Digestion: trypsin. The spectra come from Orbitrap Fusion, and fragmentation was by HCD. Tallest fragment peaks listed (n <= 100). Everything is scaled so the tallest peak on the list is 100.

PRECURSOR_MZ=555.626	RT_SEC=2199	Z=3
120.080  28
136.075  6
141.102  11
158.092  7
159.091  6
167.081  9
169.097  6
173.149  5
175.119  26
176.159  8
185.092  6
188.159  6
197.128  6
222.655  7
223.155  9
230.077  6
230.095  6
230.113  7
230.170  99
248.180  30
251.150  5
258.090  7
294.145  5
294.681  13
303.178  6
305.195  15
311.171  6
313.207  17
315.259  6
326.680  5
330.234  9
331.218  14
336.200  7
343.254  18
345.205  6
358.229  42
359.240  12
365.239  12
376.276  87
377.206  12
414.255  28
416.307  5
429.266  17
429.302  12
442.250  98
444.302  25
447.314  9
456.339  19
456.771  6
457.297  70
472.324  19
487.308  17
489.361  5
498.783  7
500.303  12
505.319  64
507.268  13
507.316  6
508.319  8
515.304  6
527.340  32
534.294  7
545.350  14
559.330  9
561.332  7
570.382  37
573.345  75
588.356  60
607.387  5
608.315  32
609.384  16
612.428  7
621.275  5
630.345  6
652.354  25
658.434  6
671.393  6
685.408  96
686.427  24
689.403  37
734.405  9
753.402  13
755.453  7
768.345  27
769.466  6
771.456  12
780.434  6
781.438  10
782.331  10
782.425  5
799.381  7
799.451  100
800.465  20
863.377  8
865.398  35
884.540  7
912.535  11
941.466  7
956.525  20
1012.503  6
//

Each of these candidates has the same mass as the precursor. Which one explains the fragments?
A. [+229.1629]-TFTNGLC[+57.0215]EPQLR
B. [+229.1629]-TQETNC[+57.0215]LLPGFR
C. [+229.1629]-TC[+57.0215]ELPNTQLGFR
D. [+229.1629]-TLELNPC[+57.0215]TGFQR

D - [+229.1629]-TLELNPC[+57.0215]TGFQR.

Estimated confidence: 0.99
Assigned peaks:
ion	m/z
y1	175.119
y2	303.178
y4	507.268
y5	608.315
y6	768.345
y7	865.398
b1	331.218
b2	444.302
b3	573.345
b4	686.427
b5	800.465
y1-NH3	158.092
a2	416.307
a3	545.350
a4	658.434
Imm-F	120.080
intact tag	230.170